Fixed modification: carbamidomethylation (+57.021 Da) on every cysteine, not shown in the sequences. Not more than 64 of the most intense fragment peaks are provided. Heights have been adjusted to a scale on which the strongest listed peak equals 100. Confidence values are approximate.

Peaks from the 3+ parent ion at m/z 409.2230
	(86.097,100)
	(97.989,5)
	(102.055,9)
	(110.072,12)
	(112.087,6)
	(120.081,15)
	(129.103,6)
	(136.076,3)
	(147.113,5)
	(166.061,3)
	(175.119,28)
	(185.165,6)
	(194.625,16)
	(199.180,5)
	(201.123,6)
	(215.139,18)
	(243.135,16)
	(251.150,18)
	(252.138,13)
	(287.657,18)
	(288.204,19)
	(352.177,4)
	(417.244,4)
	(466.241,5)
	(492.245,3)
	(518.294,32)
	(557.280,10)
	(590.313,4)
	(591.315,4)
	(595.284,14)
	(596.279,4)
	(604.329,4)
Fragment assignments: y1 +R 175.12, y2 +L 288.20, y3 +E 417.24, y4 +T 518.29, b2 +IH 251.15, b4 +SQ 466.24, b5 +E 595.28, internal-IT 215.14, internal-EI 243.14, imm. L/I 86.10, imm. E 102.06, imm. H 110.07, imm. R-17 112.09
Sequence: IHSQEITELR [99%]
Chemical formula: C52H88N16O18
Calculated monoisotopic mass: 1224.6463 Da
Mass error: +0.7 ppm
Protein match: Intermediate filament protein ifb-2 (ifb-2, Q19286)
Species: Caenorhabditis elegans
Measured neutral mass: 1224.647 Da
Residues the ladder does not order: I1-H2, S3-Q4

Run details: The sample material stems from Caenorhabditis elegans. Conditions of this sample: material: whole animals, neuronal proteins labelled by TurboID; genotype: pan-neuronal pkc-1(A160E) gain of function; pan-neuronal TurboID; time: young adult; extract: streptavidin-enriched proteins, total peptides. Digestion protease: trypsin. Acquisition details: instrument Q Exactive HF, fragmentation HCD.